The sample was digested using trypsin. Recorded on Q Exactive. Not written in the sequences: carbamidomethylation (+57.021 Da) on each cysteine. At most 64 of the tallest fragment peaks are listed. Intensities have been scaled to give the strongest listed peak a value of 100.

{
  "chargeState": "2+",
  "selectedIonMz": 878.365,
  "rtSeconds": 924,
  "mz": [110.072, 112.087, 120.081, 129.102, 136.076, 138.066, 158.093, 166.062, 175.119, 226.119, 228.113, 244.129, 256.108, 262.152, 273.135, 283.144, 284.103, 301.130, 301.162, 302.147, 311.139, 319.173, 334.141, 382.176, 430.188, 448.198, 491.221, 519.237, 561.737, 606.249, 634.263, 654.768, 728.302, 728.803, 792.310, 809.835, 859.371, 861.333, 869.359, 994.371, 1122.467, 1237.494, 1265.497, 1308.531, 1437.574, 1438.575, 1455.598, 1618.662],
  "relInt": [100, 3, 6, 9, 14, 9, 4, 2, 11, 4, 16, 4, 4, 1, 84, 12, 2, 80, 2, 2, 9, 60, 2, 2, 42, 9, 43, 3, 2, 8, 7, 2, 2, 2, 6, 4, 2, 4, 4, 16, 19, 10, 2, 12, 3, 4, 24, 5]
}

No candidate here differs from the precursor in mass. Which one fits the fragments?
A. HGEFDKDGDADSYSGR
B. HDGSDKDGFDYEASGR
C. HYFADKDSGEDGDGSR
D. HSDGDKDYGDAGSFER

Choose C, HYFADKDSGEDGDGSR. The b and y ions that match come to 5 for A, 6 for B, 21 for C and 3 for D.

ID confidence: 0.99
What each peak is:
  110.07 imm(H)
  112.09 imm(R-17)
  120.08 imm(F)
  136.08 imm(Y)
  158.09 y1-17
  175.12 y1
  244.13 int. DK
  262.15 y2
  273.14 a2
  283.14 int. YF-28
  301.13 b2
  301.16 y3-18
  302.15 y3-17
  311.14 int. YF
  319.17 y3
  334.14 int. FAD
  382.18 int. YFA
  430.19 b3-18
  448.20 b3
  491.22 y5
  519.24 b4
  561.74 y11(2+)
  606.25 y6
  634.26 b5
  654.77 y13(2+)
  728.30 y14(2+)
  728.80 y14(2+) M+1
  792.31 y8
  809.84 y15(2+)
  859.37 b7-18
  861.33 y9-18
  869.36 precursor-18(2+)
  994.37 y10
  1122.47 y11
  1237.49 y12
  1265.50 b11
  1308.53 y13
  1438.58 y14-17
  1455.60 y14
  1618.66 y15